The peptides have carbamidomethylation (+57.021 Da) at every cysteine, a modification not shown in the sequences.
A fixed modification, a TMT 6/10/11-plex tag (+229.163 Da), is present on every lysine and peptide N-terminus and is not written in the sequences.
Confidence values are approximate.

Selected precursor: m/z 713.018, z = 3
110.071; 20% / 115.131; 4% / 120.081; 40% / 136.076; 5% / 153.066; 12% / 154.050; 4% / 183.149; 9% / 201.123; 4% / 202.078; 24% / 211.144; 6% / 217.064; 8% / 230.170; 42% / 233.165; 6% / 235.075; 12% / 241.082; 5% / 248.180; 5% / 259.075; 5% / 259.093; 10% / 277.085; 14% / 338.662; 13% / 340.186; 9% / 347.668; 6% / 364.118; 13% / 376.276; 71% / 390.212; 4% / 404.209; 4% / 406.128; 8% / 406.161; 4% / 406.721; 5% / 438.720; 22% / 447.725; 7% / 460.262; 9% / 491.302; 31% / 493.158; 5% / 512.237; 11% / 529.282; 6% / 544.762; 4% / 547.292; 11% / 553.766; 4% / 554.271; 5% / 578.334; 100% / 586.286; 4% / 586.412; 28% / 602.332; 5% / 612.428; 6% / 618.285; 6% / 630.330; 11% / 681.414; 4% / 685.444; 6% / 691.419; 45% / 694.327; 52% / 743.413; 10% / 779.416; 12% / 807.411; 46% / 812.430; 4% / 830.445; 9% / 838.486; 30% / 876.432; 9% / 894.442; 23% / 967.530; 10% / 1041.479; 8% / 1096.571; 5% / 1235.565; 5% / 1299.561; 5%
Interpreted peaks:
mz,ion
120.081,imm(F)
201.123,int(IS)
217.064,int(SM(ox)-H2O)
230.170,cleaved tag
235.075,int(SM(ox))
241.082,int(EE-H2O)
259.075,int(M(ox)E-H2O)
259.093,int(EE)
277.085,int(M(ox)E)
364.118,int(ESM(ox))
376.276,y1
406.128,int(M(ox)EE)
406.161,int(EEF)
460.262,b2
491.302,y2
493.158,int(SM(ox)EE)
529.282,b3-H2O
547.292,b3
578.334,y3
630.330,b4-CH4SO
691.419,y4
694.327,b4
743.413,b5-CH4SO
779.416,a5
807.411,b5
830.445,b6-CH4SO
838.486,y5
876.432,b6-H2O
894.442,b6
967.530,y6
1041.479,b7
1096.571,y7
1235.565,b9-CH4SO
1299.561,b9
Interpretation: TESM(ox)ISM(ox)EEFLSDK
Conf.: near certain, 99%
Elemental formula: C85[13C]8H151N17[15N]2O33S2 | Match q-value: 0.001 | Protein: AsnC family transcriptional regulator (EU348_15220, A0A411DQ01)

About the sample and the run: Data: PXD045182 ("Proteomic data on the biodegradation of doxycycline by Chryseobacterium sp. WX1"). The sample material stems from Chryseobacterium sp. P567. Recorded for this sample: strain: WX1; material: cells; time: 24 h; medium: doxycycline degradation medium. For digestion, trypsin was used. For these measurements the instrument was Orbitrap Exploris 480 and fragmentation was done by HCD.